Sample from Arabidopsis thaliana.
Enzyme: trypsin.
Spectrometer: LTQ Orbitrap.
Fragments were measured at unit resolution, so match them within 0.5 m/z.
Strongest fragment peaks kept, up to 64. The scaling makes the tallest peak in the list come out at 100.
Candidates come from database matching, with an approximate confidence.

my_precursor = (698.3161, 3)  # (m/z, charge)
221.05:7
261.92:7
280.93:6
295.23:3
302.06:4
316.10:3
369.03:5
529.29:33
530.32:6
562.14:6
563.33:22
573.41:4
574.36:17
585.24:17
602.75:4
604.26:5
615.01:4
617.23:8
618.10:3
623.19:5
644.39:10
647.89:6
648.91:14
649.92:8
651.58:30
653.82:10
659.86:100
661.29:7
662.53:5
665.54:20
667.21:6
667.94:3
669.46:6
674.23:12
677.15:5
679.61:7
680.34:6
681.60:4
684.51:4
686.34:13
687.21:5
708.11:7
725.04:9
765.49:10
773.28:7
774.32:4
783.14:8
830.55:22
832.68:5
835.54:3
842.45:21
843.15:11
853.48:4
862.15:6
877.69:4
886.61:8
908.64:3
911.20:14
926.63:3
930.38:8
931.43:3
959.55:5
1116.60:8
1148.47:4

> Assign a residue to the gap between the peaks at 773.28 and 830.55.
Gap of 57.27 observed, consistent with residue mass 57.02 for glycine (G).

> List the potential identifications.
EIS[Phospho]PGDIRWEGEDPGISR
Estimated confidence: 99%
Other possibilities: nothing close

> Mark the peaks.
m/z 529.29: y5
m/z 644.39: y6
m/z 773.28: y7
m/z 830.55: y8
m/z 959.55: y9
m/z 573.41: y10²⁺
m/z 651.58: y11²⁺
m/z 708.11: y12²⁺
m/z 765.49: y13²⁺
m/z 842.45: y15²⁺
m/z 585.24: y16-H3PO4³⁺
m/z 930.38: b8-H2O
m/z 911.20: b17-H3PO4²⁺
m/z 530.32: y5 isotope

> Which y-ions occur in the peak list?
y5, y6, y7, y8, y9, y10, y11, y12, y13 and y15.

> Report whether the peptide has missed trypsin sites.
1 in total, after R8.